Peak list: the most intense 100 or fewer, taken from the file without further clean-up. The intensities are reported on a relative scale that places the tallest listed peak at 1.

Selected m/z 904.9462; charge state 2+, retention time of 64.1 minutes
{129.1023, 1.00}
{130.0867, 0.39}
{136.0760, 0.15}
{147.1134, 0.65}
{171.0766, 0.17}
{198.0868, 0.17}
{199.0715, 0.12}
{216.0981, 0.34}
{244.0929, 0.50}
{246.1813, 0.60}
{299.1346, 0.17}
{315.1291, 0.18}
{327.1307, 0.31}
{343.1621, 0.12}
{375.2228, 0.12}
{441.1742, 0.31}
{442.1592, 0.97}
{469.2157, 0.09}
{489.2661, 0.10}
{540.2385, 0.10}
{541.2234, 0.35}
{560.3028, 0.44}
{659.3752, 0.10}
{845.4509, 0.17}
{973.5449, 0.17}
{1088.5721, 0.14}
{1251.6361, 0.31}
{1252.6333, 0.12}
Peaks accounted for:
147.11,y1+
246.18,y2+
375.22,y3+
489.27,y4+
560.30,y5+
659.38,y6+
845.45,y7+
973.54,y8+
1088.57,y9+
1251.64,y10+
216.10,b2+
129.10,y1-H2O+
130.09,y1-NH3+
198.09,b2-H2O+
199.07,b2-NH3+
327.13,b4-NH3+
441.17,b5-H2O+
442.16,b5-NH3+
540.24,b6-H2O+
541.22,b6-NH3+
244.09,NE internal
315.13,ANE internal
343.16,NEV internal
136.08,imm(Y)
1252.63,y10+ isotope
Potential peptides:
1. QSGADVYDKWVANEVK - secure
Chemical formula: C80H121N21O27 | Monoisotopic mass: 1807.8741 Da | Precursor error: +2.1 ppm | Bonds covered: 11 of 15 | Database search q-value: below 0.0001 | Measured neutral mass: 1807.878 Da

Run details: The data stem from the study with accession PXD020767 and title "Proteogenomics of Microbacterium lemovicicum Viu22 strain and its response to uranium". Source species: Microbacterium sp. LEw-1055. The sample: strain: Viu22. The protease used was trypsin. Instrument: Q Exactive HF.